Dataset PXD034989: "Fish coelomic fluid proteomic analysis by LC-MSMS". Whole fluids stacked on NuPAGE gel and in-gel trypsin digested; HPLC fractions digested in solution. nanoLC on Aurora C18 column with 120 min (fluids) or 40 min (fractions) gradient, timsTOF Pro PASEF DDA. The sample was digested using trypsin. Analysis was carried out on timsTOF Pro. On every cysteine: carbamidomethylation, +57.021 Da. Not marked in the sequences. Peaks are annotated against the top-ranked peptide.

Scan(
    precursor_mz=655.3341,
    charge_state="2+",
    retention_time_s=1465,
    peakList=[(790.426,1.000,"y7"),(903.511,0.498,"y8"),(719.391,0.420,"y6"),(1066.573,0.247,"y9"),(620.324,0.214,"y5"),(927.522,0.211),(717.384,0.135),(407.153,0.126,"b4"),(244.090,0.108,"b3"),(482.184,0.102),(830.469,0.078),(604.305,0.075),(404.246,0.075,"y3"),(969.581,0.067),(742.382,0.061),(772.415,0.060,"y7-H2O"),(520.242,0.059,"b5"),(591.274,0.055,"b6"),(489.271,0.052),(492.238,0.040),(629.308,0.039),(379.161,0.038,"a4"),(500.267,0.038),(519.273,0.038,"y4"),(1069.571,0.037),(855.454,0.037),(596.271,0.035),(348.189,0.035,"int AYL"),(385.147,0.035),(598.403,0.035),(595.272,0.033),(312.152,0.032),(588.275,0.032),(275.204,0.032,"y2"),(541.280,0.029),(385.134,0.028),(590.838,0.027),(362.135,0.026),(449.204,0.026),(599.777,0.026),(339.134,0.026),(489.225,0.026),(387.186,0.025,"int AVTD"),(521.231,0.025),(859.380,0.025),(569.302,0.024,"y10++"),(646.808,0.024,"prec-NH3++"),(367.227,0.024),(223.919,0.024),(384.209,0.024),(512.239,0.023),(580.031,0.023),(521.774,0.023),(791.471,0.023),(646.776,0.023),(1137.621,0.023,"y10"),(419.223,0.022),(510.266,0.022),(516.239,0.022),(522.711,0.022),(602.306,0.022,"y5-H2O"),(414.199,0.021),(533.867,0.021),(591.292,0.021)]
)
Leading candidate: DGAYLAVTDEKK, probability 99%
Modified residues: none
Theoretical neutral mass: 1308.6561 Da
Matched intensity: 64%
Neutral mass: 1308.654 Da
Order taken from the database: D1-G2